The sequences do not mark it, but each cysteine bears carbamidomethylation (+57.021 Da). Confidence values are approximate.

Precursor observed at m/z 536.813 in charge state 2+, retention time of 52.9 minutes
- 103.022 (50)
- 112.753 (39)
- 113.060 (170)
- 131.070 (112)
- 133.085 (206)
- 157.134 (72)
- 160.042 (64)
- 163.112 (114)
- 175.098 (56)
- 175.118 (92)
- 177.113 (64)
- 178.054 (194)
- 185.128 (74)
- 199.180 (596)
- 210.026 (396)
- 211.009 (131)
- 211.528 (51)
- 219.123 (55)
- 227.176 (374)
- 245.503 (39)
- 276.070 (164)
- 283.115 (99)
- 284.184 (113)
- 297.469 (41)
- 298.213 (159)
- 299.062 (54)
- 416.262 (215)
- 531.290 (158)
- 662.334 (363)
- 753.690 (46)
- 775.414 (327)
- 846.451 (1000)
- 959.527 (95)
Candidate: LLALMDLQR
ID confidence: 0.99
Other possibilities: none in contention
Molecular formula: C47H85N13O13S | Stretches of unproven order: L7-Q8
Fragment ions: y7 at 846.451; a2 at 199.180; b2 at 227.176; y5 at 662.334; y6 at 775.414; y3 at 416.262; b3 at 298.213; y4 at 531.290; y8 at 959.527; y1 at 175.118; int LA at 185.128; int LA-CO at 157.134

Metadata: Proteolytic enzyme: trypsin. Measured on Q Exactive (HCD).